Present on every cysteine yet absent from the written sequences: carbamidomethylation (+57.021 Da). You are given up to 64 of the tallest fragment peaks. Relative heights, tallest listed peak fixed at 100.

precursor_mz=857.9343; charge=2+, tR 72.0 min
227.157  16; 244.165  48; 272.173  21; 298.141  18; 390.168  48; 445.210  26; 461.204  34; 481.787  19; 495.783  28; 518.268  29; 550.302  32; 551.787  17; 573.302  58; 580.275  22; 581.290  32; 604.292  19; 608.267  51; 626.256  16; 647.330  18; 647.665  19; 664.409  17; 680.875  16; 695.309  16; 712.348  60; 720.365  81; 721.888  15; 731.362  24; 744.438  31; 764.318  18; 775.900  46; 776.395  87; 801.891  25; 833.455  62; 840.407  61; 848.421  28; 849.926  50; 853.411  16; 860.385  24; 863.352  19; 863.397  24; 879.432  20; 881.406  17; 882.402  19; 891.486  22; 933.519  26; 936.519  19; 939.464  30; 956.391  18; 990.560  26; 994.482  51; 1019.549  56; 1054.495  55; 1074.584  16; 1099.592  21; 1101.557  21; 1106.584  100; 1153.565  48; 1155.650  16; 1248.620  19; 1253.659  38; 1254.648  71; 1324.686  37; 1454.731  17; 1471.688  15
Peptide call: YPEAFSSVLFGNSAPK via the M+1 peak - fairly confident
PTMs: none
Molecular formula: C80H116N18O24
Calculated monoisotopic mass: 1712.8410 Da
Cleavages seen: 9 of 15
Residues the ladder does not order: P2-E3, S7-V8, G11-A14, P15-K16
Peak assignments: 244.17 y2, 573.30 y6, 720.37 y7, 833.46 y8, 1019.55 y10, 1106.58 y11, 1253.66 y12, 1324.69 y13, 775.90 y15++, 390.17 b3, 461.20 b4, 608.27 b5, 695.31 b6, 881.41 b8, 994.48 b9, 764.32 b7-H2O, 863.40 b8-H2O, 580.28 a5, 853.41 a8, 848.42 parent-H2O++, 298.14 internal-PEA, 445.21 internal-PEAF, 776.40 y15++ M+1, 882.40 b8 M+1

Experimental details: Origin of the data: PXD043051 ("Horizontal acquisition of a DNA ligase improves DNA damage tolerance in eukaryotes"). Sample origin: Adineta vaga. The sample: material: whole animal soluble protein extract. enzyme=trypsin. Spectrometer: timsTOF Pro.